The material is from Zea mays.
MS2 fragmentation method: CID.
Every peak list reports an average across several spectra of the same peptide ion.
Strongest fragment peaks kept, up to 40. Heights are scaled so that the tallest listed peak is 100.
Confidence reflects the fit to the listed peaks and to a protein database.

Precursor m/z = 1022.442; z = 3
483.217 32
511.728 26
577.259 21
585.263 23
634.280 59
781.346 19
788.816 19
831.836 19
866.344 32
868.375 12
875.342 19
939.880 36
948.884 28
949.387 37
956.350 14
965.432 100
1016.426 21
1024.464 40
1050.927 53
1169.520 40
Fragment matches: {"577.259": "y7+", "634.280": "y8+", "781.346": "y9+", "868.375": "y10+", "965.432": "y11+", "483.217": "y11++", "511.728": "y12++", "1169.520": "y13+", "585.263": "y13++", "956.350": "b11+", "831.836": "b17++", "875.342": "b18++", "948.884": "b19++", "1050.927": "b21++", "866.344": "b18-H2O++", "939.880": "b19-H2O++", "1016.426": "prec-H2O+++", "949.387": "b19++ isotope"}
Proposed sequence: EGMGGGGSHADPFDIFSSFFGPSFGGGGGSSR
Match confidence: 90%
Mods: none
Matched intensity: 91%
Order not fixed by the main ion series: E1-D11, P12-S17, G26-R32